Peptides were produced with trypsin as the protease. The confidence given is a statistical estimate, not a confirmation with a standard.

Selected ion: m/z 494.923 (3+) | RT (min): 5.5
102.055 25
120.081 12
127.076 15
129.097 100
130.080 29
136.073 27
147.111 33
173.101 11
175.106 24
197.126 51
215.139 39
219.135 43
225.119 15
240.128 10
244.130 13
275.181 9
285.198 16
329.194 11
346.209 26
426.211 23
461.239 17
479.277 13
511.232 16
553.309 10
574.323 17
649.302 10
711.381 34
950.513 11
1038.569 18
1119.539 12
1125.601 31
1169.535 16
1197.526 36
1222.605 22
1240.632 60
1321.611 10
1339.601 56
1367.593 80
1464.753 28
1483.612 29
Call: ELDSAQKHIDAGAK [80%]; alternatively ELDSAQKHLDAGAK [20%]
Mass alone cannot separate the I and L versions.
Measured neutral mass: 1481.747 Da
Fragment ions, assuming the first: a1 (102.055), y1 (147.111), a2 (215.139), y4 (346.209), y5 (461.239), y6 (574.323), y7 (711.381), y9-17 (950.513), y10 (1038.569), b10-18 (1119.539), y11 (1125.601), y12-18 (1222.605), y12 (1240.632)